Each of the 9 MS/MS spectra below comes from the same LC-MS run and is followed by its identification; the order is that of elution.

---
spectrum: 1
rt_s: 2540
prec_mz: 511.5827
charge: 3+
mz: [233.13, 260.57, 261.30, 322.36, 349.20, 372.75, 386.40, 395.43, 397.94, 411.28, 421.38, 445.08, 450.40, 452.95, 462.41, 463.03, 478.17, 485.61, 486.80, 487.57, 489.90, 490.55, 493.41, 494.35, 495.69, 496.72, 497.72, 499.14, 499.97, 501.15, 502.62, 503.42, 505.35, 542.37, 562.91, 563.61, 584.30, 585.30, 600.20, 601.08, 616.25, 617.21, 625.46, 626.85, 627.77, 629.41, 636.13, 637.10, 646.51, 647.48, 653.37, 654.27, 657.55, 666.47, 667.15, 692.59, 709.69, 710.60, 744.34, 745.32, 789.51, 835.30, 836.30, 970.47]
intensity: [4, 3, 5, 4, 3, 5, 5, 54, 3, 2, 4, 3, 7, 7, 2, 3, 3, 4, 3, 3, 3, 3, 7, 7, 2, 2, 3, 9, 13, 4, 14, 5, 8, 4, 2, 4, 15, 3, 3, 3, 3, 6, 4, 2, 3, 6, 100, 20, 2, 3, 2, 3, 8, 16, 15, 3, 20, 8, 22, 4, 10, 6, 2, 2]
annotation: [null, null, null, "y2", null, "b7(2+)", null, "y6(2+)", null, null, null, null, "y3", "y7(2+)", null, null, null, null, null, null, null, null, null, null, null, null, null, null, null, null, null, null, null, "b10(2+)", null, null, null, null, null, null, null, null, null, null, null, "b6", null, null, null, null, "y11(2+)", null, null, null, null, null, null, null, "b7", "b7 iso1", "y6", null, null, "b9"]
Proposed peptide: VQASDQDPELQFR
ID confidence: confident
PTMs: none; Mass error: -0.3 ppm; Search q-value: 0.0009

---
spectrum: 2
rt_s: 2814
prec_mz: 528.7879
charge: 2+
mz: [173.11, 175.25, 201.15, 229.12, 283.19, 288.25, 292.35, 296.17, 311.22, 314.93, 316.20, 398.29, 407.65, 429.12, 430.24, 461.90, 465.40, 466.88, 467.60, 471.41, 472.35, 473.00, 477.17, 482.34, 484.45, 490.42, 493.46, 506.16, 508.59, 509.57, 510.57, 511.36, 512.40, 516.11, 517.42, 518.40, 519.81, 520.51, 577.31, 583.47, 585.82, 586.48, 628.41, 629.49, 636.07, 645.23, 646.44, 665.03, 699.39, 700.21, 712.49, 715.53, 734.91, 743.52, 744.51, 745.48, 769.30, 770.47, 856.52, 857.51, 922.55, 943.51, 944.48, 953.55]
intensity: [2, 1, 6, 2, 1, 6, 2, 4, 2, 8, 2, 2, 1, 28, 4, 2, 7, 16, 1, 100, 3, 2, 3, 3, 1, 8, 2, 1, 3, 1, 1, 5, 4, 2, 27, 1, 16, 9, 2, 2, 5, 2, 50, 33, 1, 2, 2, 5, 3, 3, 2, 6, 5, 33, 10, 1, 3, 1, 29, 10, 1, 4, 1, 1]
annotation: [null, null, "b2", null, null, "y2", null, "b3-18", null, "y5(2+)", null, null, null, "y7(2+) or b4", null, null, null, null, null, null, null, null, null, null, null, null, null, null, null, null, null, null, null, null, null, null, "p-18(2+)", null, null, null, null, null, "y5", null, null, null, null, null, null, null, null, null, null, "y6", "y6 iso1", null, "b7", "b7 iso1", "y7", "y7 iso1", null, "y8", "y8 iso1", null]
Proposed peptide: LSLDPNEIR
ID confidence: confident
PTMs: none; Mass error: +0.1 ppm; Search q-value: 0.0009

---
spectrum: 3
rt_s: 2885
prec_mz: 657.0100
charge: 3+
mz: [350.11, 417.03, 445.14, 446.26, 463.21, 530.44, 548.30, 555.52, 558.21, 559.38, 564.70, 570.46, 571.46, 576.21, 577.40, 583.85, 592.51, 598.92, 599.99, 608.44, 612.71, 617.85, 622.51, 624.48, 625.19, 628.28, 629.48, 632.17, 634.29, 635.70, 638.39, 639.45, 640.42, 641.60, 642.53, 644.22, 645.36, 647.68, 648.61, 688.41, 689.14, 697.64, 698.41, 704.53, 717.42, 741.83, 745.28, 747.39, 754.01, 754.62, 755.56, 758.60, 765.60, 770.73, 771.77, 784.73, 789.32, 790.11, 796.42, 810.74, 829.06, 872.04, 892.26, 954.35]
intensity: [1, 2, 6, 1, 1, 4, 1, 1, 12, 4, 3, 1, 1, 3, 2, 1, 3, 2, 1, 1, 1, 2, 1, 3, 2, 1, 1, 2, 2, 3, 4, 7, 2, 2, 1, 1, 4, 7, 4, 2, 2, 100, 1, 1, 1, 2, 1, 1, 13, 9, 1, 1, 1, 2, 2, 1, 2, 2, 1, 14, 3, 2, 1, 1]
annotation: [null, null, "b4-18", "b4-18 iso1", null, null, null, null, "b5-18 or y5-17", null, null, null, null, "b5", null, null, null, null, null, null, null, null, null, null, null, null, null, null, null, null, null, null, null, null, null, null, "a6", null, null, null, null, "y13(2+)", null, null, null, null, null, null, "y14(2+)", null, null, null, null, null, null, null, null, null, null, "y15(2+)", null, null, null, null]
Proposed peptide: EGYIIPTQLHGANTEVAR
ID confidence: probable
PTMs: none; Mass error: +0.9 ppm; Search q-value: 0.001

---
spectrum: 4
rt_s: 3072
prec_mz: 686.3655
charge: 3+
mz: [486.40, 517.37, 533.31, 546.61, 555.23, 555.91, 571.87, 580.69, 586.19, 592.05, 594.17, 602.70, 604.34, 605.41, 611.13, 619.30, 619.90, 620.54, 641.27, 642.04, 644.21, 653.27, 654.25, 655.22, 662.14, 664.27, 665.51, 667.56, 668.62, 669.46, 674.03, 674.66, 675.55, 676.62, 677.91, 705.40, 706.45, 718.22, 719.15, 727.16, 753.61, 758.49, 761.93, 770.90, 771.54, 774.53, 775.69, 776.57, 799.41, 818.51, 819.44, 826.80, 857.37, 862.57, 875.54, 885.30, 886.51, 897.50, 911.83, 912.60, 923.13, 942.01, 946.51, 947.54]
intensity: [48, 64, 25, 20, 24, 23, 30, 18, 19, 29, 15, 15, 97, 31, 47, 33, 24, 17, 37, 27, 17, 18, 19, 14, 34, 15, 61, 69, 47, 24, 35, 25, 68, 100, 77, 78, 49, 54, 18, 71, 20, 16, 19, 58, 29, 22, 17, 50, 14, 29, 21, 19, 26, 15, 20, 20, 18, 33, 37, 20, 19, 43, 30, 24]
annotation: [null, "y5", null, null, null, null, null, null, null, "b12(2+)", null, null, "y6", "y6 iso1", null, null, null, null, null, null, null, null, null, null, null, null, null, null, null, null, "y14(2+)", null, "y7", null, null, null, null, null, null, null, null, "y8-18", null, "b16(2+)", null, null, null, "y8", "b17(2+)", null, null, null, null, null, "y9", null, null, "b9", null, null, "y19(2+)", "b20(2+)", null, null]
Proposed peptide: VLVGKVDADPGMVTASGDGLR
ID confidence: probable
PTMs: none; Mass error: +6.0 ppm; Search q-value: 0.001

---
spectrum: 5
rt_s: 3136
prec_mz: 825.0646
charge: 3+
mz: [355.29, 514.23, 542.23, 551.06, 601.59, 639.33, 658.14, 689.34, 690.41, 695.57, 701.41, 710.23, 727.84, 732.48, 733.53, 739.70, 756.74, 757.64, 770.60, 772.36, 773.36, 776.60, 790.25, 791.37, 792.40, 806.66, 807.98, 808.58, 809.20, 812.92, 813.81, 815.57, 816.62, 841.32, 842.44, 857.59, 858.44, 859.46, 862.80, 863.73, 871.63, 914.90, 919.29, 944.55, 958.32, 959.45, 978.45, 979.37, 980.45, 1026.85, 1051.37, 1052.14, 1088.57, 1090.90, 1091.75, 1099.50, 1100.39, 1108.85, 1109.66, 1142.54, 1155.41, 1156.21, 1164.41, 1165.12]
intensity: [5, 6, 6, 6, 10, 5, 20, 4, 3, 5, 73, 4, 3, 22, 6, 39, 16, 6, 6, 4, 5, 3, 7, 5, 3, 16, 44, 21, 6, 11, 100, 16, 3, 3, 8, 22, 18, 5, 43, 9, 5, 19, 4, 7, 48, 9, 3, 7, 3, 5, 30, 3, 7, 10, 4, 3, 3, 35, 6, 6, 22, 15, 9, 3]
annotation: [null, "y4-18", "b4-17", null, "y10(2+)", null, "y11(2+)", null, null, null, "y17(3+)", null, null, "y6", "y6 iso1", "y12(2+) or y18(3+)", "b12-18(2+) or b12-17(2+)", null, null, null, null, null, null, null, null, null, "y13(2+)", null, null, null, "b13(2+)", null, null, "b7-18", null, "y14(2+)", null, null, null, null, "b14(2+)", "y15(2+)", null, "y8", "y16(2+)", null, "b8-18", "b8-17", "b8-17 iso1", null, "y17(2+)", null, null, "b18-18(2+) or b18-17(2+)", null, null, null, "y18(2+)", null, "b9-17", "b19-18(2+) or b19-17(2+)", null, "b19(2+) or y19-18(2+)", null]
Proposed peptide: QEDWSNVHYLTRPDLSQQEK
ID confidence: confident
PTMs: none; Mass error: +2.0 ppm; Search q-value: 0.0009

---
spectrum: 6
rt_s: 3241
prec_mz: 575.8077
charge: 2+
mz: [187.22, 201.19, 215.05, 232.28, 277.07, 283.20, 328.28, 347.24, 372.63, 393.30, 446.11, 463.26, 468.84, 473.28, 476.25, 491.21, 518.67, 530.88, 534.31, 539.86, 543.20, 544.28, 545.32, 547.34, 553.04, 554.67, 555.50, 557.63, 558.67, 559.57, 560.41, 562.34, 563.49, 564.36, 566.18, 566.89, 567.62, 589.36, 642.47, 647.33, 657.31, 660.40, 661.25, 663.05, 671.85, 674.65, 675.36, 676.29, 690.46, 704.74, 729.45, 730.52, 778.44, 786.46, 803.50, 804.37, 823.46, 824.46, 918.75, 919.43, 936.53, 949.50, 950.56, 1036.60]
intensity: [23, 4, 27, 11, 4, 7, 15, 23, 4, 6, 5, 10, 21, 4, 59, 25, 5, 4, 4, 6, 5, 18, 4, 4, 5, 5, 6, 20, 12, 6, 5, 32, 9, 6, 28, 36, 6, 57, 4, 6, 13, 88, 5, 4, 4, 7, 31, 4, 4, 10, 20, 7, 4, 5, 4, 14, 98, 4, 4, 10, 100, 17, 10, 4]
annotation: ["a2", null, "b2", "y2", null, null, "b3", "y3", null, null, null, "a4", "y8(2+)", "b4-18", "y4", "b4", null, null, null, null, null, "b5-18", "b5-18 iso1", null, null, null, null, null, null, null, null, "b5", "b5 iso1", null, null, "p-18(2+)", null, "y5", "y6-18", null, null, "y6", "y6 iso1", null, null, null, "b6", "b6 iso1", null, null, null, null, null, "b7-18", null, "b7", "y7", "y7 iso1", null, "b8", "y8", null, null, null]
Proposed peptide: TLLYAIEDGR
ID confidence: confident
PTMs: none; Mass error: -1.9 ppm; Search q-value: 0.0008

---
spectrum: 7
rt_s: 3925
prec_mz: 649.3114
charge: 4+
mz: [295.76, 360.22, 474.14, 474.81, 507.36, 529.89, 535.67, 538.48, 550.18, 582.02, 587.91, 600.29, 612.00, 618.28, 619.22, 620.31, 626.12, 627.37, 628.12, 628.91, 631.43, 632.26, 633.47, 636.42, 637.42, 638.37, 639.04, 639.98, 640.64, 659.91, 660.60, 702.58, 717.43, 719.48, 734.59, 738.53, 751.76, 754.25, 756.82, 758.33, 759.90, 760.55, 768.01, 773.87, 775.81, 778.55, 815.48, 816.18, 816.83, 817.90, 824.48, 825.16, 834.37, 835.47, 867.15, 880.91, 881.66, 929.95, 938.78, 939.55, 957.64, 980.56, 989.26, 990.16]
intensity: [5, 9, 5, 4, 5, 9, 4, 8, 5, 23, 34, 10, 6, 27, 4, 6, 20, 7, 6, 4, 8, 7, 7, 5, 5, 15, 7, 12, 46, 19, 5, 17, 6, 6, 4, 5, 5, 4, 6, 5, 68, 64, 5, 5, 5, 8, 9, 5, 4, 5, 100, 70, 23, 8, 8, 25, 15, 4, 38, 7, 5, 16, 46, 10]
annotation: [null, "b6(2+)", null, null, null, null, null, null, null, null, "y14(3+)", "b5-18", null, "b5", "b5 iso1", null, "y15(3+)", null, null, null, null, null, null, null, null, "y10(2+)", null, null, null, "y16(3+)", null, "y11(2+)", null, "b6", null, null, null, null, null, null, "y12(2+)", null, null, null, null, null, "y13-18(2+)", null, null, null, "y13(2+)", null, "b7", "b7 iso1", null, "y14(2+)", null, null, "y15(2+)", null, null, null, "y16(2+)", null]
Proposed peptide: FQQTITDLEDQLEEEEQSRQK
ID confidence: confident
PTMs: none; Mass error: +0.8 ppm; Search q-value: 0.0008

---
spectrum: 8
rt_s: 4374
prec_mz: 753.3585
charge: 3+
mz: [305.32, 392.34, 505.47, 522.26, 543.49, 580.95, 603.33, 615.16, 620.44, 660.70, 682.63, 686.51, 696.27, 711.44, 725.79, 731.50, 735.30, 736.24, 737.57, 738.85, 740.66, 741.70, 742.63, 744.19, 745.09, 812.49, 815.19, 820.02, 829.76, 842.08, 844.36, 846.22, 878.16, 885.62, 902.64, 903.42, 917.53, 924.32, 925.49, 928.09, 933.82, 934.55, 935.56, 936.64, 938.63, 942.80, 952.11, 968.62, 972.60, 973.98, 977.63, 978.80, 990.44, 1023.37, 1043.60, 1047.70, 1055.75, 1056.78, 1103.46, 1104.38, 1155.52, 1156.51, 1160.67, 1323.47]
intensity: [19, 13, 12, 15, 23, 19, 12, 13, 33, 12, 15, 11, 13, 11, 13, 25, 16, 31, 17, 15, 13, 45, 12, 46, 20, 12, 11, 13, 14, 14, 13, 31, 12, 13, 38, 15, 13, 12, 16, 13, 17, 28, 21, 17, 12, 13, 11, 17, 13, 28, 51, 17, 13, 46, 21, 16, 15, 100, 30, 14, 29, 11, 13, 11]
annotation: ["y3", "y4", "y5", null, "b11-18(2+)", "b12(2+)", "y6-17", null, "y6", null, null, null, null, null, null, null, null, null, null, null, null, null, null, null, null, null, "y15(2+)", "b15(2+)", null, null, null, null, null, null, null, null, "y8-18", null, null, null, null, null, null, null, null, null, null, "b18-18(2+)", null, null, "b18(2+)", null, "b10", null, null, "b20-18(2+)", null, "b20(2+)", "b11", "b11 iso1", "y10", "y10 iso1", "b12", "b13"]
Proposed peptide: SPVFAQDGTSIGYWEDLSGTK
ID confidence: confident
PTMs: none; Mass error: -0.1 ppm; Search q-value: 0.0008

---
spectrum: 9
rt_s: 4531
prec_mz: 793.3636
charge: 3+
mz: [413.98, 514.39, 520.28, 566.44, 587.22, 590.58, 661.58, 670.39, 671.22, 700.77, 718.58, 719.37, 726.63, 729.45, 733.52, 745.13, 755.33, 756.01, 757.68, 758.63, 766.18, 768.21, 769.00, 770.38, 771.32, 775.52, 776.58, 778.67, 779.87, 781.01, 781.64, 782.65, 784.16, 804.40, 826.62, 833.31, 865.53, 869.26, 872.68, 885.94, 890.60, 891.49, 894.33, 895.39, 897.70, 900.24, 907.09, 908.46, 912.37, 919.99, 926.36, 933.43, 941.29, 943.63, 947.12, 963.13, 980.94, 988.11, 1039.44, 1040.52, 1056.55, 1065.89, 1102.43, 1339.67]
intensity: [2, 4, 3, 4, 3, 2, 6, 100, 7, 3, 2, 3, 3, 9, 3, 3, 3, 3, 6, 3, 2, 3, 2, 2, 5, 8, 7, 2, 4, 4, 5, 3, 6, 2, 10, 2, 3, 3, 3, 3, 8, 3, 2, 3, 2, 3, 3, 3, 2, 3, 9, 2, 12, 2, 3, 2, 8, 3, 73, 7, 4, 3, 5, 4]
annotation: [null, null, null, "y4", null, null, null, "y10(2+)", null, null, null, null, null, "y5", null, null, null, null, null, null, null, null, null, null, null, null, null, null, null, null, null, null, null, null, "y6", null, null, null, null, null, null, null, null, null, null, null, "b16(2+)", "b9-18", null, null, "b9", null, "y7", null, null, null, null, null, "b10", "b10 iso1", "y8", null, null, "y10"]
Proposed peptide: DSEGLEHSAIPWDDPYPFFR
ID confidence: probable
PTMs: none; Mass error: +1.6 ppm; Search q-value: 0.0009

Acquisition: The biological material was derived from Magallana gigas. Conditions of this sample: material: gill mitochondria. The proteins were cleaved with trypsin. The experiment used CID for fragmentation. Fragments were measured at unit resolution, so match them within 0.5 m/z.